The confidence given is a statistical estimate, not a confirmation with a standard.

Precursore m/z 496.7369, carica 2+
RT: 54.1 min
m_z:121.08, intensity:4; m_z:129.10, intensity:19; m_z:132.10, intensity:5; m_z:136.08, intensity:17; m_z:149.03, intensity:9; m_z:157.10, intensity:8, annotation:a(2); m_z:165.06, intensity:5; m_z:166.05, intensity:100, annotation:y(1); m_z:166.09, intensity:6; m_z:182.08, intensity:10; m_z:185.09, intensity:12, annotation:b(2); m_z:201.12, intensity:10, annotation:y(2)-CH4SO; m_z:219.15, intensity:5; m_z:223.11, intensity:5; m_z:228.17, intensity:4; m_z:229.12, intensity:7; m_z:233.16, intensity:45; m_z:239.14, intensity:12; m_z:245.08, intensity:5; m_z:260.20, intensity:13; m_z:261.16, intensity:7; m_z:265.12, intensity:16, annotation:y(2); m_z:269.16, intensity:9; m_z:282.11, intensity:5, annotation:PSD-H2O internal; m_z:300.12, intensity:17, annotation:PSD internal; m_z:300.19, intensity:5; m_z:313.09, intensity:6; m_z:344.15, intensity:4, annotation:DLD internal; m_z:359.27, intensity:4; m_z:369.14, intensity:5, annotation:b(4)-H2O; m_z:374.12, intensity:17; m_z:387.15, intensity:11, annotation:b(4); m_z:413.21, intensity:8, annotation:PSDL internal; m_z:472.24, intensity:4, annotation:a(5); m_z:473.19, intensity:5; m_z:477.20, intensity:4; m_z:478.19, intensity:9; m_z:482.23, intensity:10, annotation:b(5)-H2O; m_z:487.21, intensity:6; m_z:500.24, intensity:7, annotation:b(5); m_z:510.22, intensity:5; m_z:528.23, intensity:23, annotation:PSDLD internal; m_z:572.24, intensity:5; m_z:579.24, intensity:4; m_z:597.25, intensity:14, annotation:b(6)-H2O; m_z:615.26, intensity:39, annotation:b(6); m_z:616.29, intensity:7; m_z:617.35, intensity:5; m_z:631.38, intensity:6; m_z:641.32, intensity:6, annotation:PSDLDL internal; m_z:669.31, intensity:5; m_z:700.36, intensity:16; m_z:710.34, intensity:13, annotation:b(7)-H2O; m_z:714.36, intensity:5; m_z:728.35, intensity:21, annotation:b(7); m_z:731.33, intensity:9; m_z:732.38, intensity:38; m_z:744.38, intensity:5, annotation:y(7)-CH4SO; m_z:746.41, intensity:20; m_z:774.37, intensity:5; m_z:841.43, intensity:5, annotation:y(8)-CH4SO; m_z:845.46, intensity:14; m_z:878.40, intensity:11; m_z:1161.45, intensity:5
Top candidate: SPSDLDLVM(ox)
ID confidence: 0.95
Chemical formula: C41H69N9O17S | Calculated mass: 991.4532 Da | Mass error: +6.1 ppm | Bonds covered: 6 of 8 | Measured neutral mass: 991.459 Da | Order not fixed by the main ion series: S1-P2, S3-D4

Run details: The sample was taken from Homo sapiens. Sample conditions: strain: C1R.B*35:01; material: B-lymphoblastoid cells; genotype: transfected with HLA-B*35:01; treatment: uninfected; extract: HLA class I peptides immunopurified with W6/32 antibody; fraction: pool 3. Digestion: none; peptides measured without protease treatment. Data acquired on Q Exactive.